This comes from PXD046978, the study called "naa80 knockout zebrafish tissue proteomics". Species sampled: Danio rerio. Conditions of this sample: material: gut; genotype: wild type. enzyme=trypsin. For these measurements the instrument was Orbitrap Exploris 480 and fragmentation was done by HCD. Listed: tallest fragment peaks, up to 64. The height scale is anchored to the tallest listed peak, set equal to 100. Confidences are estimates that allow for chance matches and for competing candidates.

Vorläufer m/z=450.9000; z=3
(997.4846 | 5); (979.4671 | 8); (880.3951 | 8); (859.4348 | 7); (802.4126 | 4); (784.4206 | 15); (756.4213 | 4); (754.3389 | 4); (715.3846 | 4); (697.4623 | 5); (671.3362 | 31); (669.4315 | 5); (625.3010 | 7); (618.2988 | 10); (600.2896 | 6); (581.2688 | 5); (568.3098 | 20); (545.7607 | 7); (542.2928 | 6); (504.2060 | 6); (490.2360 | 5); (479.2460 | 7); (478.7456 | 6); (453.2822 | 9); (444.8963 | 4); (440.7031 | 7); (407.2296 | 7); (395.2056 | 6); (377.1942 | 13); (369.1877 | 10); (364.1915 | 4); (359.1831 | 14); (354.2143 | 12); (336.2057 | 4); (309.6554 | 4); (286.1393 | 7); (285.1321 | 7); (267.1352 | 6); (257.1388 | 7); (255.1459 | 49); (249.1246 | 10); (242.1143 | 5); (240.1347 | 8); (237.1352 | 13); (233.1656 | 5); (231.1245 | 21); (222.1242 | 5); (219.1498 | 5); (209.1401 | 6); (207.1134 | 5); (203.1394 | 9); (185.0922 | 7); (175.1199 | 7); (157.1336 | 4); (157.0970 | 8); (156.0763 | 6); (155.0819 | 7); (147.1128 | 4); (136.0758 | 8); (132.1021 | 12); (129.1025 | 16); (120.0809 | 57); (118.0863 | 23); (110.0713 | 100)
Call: EKHPGSFDVVHV
Certainty: near certain
Modifications: none; Monoisotopic mass: 1349.6728 Da; Precursor mass error: +4.0 ppm; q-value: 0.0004; Source protein: Small ribosomal subunit protein eS4 (rps4x, Q642H9); Residues: 199-210; Measured neutral mass: 1349.678 Da; Order not shown by the fragments: E1-H3
Annotated peaks: 110.0713 = imm H | 118.0863 = y1 | 120.0809 = imm F | 155.0819 = int(PG) | 237.1352 = y2-H2O | 240.1347 = b2-H2O | 242.1143 = int(PGS) | 255.1459 = y2 | 309.6554 = b6-H2O²⁺ | 336.2057 = y3-H2O | 354.2143 = y3 | 377.1942 = b3-H2O | 395.2056 = b3 | 440.7031 = b8-H2O²⁺ | 444.8963 = precursor-H2O³⁺ | 453.2822 = y4 | 478.7456 = y9²⁺ | 479.2460 = y9²⁺ M+1 | 490.2360 = b9-H2O²⁺ | 568.3098 = y5 | 618.2988 = b6-H2O | 715.3846 = y6 | 802.4126 = y7 | 859.4348 = y8 | 880.3951 = b8-H2O | 979.4671 = b9-H2O | 997.4846 = b9